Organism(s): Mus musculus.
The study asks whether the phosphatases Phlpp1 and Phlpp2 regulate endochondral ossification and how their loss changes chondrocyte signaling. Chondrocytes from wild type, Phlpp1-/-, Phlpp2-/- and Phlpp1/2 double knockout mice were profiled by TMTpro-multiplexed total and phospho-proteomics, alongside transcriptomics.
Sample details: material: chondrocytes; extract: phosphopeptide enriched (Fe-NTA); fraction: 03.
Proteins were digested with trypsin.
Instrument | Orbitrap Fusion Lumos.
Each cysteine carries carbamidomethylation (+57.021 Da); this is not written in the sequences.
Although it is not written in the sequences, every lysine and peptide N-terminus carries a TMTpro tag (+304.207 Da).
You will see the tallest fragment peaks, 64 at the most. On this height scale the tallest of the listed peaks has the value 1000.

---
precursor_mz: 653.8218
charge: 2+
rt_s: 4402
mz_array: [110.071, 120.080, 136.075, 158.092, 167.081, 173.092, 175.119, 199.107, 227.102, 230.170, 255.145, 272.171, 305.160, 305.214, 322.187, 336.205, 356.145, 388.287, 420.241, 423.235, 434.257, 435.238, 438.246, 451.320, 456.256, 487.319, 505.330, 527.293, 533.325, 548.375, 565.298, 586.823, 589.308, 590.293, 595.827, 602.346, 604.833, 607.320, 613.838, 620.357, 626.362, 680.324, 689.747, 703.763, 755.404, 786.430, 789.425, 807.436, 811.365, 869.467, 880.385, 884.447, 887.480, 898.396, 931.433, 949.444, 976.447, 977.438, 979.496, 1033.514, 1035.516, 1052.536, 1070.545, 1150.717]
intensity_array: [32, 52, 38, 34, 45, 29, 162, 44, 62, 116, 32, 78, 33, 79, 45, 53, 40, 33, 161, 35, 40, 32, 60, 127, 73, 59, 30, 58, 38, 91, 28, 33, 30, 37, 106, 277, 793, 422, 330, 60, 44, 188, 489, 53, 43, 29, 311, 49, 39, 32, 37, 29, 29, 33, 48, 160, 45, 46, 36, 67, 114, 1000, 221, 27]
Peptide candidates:
- DIS(+79.97)PSTFR (firm, 99%)
PTMs: phosphorylation on S3; Formula: C48[13C]7H89N12[15N]2O20P; Calculated monoisotopic mass: 1305.6291 Da; Error: -0.0 ppm; Explained intensity: 37%; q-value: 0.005; Protein: Thyroid hormone receptor-associated protein 3 (Thrap3, Q569Z6); Species: Mus musculus; Measured neutral mass: 1305.629 Da; Order taken from the database: P4-S5
Fragment ions: y1 at 175.119 | y2 at 322.187 | y3 at 423.235 | y5 at 607.320 | b1 at 420.241 | b2 at 533.325 | y1-NH3 at 158.092 | y2-NH3 at 305.160 | y5-H2O at 589.308 | y5-NH3 at 590.293 | y7-H3PO4 at 789.425 | b3-H3PO4 at 602.346 | b5-H3PO4 at 786.430 | b6-H3PO4 at 887.480 | a2 at 505.330 | prec-H3PO4^2 at 604.833 | imm(F) at 120.080 | tag ion at 305.214